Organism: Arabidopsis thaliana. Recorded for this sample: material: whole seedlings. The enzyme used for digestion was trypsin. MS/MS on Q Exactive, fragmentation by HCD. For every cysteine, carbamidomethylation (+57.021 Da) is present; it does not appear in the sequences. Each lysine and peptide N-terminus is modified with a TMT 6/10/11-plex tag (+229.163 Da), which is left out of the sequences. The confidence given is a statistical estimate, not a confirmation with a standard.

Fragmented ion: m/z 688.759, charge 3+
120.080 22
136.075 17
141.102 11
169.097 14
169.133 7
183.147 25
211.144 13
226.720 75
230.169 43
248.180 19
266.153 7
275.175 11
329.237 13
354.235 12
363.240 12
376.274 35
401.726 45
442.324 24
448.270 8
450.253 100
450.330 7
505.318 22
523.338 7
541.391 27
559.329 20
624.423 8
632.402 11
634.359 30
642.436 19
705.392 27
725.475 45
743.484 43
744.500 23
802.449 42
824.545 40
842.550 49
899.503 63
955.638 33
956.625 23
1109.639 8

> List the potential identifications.
VLVTTVIPLPPAEEK
Confidence: secure, 99%

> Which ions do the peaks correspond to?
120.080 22 unknown
136.075 17 unknown
141.102 11 int. PA-CO
169.097 14 int. PA
169.133 7 unknown
183.147 25 int. IP-CO
211.144 13 int. IP
226.720 75 unknown
230.169 43 whole tag
248.180 19 unknown
266.153 7 int. PPA
275.175 11 unknown
329.237 13 b1
354.235 12 unknown
363.240 12 unknown
376.274 35 y1
401.726 45 y5²⁺
442.324 24 b2
448.270 8 unknown
450.253 100 y6²⁺
450.330 7 unknown
505.318 22 y2
523.338 7 unknown
541.391 27 b3
559.329 20 unknown
624.423 8 b4-H2O
632.402 11 unknown
634.359 30 y3
642.436 19 b4
705.392 27 y4
725.475 45 b5-H2O
743.484 43 b5
744.500 23 b5 M+1
802.449 42 y5
824.545 40 b6-H2O
842.550 49 b6
899.503 63 y6
955.638 33 b7
956.625 23 b7 M+1
1109.639 8 y8

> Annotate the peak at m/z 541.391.
m/z 541.391: b3, the first 3 residues (VLV), charge 1+.

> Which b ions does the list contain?
b1, b2, b3, b4, b5, b6 and b7.

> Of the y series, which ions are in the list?
y1, y2, y3, y4, y5, y6 and y8.